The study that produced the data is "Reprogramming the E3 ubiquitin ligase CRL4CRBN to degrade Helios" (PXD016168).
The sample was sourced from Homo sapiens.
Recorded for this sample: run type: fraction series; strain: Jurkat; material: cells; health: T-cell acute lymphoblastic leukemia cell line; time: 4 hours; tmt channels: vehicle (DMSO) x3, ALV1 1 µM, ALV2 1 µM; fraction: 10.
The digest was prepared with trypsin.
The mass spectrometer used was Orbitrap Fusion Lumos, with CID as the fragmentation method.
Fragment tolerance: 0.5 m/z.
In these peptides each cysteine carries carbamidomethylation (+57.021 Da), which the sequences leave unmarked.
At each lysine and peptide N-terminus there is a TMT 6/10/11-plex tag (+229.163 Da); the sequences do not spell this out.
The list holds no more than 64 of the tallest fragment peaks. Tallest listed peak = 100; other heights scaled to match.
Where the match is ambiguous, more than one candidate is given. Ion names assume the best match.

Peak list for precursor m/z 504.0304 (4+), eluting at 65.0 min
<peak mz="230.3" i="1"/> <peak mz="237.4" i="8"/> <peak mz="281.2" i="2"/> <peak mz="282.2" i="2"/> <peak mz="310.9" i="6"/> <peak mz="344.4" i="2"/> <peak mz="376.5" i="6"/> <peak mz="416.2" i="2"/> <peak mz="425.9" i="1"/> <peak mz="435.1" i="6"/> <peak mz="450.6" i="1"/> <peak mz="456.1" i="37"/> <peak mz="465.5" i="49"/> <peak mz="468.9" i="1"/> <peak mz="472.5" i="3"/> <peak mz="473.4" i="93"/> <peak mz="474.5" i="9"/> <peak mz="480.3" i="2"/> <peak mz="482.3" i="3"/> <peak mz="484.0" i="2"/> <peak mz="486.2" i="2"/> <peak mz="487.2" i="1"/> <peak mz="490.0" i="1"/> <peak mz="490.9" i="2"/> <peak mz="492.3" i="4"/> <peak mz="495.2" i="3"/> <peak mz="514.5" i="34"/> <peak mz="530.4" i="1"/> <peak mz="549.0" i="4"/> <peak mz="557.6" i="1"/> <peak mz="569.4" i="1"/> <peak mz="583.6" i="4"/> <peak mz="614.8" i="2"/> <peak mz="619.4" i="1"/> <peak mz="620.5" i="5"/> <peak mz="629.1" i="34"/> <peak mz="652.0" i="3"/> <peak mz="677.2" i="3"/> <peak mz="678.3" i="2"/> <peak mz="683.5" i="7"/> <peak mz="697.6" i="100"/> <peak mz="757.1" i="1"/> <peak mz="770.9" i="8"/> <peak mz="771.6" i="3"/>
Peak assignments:
mz,ion
376.5,y_1
473.4,y_2
237.4,y_2++
620.5,y_3
310.9,y_3++
492.3,b_6++
549.0,b_7++
629.1,b_8++
697.6,b_9++
465.5,b_9+++
770.9,b_10++
514.5,b_10+++
474.5,y_2 iso1
Best match: LPEREEICHFPK
Match confidence: 0.99
Modified residues: only the fixed ones | Calculated monoisotopic mass: 2012.0919 Da | Intensity explained: 78% | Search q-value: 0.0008 | Neutral mass: 2012.092 Da